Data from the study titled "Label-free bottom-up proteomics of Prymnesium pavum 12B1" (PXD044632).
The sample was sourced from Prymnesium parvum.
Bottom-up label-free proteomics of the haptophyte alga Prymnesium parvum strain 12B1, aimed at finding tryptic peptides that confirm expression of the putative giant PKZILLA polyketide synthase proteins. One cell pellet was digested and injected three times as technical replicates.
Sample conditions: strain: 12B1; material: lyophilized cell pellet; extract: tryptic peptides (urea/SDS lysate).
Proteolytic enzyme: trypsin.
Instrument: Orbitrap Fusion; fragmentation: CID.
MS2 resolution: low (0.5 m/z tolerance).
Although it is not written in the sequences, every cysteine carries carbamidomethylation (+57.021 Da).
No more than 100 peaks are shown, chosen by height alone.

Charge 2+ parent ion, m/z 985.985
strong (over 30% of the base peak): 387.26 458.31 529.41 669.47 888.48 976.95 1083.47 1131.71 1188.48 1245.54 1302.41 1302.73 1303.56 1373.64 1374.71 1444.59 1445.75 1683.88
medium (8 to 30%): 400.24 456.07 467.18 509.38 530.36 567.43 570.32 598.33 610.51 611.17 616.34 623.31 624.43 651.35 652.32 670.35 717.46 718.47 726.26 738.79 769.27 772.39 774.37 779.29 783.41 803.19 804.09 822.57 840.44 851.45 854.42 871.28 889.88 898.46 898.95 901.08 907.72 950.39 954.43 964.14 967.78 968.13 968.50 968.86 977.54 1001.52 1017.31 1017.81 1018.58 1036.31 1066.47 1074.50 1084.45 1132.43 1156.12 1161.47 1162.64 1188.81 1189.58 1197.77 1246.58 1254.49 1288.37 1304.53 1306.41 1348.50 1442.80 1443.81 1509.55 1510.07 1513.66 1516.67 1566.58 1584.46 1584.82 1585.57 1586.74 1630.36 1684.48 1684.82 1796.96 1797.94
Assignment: GVLDAAAAGGGGGEGGGGMAAVLR (very strong, 99%)
Molecular formula: C80H135N27O29S | Calculated monoisotopic mass: 1969.9640 Da | Explained intensity: 60% | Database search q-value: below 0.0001 | Organism: Prymnesium parvum | Observed mass: 1969.955 Da | Residues the ladder does not order: G1-L3, D4-A5, G18-M19
Peak assignments: 387.26 [y3] | 456.07 [b5] | 458.31 [y4] | 509.38 [b6-H2O] | 529.41 [y5] | 530.36 [y5 iso1] | 570.32 [a7] | 598.33 [b7] | 623.31 [y15++] | 651.35 [b8-H2O] | 669.47 [b8] | 670.35 [b8 iso1] | 717.46 [y7] | 718.47 [y7 iso1] | 726.26 [b9] | 774.37 [y8] | 783.41 [b10] | 840.44 [b11] | 851.45 [y21++] | 888.48 [y10] | 954.43 [b13] | 976.95 [precursor-H2O++] | 1074.50 [y12] | 1083.47 [b14] | 1084.45 [b14 iso1] | 1131.71 [y13] | 1188.48 [y14] | 1245.54 [y15] | 1246.58 [y15 iso1] | 1254.49 [b17] | 1302.73 [y16] | 1373.64 [y17] | 1374.71 [y17 iso1] | 1442.80 [b19] | 1443.81 [b19 iso1] | 1444.59 [y18] | 1445.75 [y18 iso1] | 1513.66 [b20] | 1584.82 [b21] | 1683.88 [b22] | 1796.96 [b23] | 1797.94 [b23 iso1]